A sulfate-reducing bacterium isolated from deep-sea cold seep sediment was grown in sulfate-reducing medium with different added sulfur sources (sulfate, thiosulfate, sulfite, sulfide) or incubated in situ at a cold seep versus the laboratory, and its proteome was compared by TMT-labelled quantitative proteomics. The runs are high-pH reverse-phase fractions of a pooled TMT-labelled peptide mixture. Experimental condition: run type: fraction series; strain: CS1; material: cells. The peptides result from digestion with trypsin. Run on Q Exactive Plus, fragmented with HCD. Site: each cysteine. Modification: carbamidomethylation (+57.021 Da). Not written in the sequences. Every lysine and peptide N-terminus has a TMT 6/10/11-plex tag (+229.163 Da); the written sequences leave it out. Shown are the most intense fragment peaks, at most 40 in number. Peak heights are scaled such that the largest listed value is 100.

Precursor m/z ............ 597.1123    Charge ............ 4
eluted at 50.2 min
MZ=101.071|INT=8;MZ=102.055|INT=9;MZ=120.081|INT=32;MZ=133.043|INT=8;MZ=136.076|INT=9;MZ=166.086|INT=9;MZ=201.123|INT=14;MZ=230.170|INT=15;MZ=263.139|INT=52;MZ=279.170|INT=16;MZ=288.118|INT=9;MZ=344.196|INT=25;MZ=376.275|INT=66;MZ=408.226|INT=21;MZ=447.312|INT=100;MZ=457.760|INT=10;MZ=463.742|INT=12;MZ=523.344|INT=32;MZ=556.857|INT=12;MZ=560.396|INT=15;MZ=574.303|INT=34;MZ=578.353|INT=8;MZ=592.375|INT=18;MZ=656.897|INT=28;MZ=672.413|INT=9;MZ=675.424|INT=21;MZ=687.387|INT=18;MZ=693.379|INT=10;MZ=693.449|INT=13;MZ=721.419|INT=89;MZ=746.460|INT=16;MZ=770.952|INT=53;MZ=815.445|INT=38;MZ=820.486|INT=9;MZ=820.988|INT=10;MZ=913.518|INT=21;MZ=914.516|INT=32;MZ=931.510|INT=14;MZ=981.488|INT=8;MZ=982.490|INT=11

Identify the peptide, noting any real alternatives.
  VSKPELAEEVVADIAK, probability 0.99

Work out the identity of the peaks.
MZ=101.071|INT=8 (?);MZ=102.055|INT=9 (Imm-E);MZ=120.081|INT=32 (?);MZ=133.043|INT=8 (?);MZ=136.076|INT=9 (?);MZ=166.086|INT=9 (?);MZ=201.123|INT=14 (?);MZ=230.170|INT=15 (tag ion);MZ=263.139|INT=52 (?);MZ=279.170|INT=16 (?);MZ=288.118|INT=9 (?);MZ=344.196|INT=25 (?);MZ=376.275|INT=66 (y1+);MZ=408.226|INT=21 (?);MZ=447.312|INT=100 (y2+);MZ=457.760|INT=10 (?);MZ=463.742|INT=12 (?);MZ=523.344|INT=32 (?);MZ=556.857|INT=12 (b6++);MZ=560.396|INT=15 (y3+);MZ=574.303|INT=34 (?);MZ=578.353|INT=8 (?);MZ=592.375|INT=18 (b7++);MZ=656.897|INT=28 (b8++);MZ=672.413|INT=9 (?);MZ=675.424|INT=21 (y4+);MZ=687.387|INT=18 (?);MZ=693.379|INT=10 (?);MZ=693.449|INT=13 (?);MZ=721.419|INT=89 (b9++);MZ=746.460|INT=16 (y5+);MZ=770.952|INT=53 (b10++);MZ=815.445|INT=38 (?);MZ=820.486|INT=9 (b11++);MZ=820.988|INT=10 (b11++ iso1);MZ=913.518|INT=21 (b13++);MZ=914.516|INT=32 (?);MZ=931.510|INT=14 (?);MZ=981.488|INT=8 (?);MZ=982.490|INT=11 (?)